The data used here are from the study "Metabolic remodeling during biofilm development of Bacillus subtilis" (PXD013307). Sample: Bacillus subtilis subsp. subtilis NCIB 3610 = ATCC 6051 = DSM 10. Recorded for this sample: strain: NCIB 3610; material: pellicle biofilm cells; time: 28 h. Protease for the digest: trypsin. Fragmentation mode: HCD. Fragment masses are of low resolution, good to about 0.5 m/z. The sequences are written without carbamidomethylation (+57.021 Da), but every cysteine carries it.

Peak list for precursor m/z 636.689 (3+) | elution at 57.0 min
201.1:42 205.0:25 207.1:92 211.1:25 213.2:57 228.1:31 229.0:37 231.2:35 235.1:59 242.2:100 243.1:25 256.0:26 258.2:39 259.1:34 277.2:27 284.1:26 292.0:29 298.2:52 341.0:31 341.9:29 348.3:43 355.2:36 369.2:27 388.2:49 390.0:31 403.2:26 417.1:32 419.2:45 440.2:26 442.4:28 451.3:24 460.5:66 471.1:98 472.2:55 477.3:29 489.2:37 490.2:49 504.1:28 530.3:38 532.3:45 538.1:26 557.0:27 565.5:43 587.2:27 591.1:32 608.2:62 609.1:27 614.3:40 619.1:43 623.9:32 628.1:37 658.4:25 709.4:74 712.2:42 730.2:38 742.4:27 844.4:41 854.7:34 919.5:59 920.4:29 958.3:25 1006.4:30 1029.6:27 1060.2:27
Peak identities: 388.2: y4, 608.2: y6, 709.4: y7, 919.5: y9, 460.5: y9++, 1006.4: y10, 235.1: b2, 348.3: b3, 419.2: b4, 532.3: b5, 451.3: y9-H2O++, 207.1: a2, 609.1: y6 13C, 920.4: y9 13C
Possible sequences:
  AYLALLQESPLTGYAVAK (very strong, 99%)
Mods: none
Chemical formula: C89H142N20O26
Calculated monoisotopic mass: 1907.0404 Da
Bond coverage: 9 of 17
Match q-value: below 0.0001
Organism: Bacillus subtilis
Neutral mass: 1907.045 Da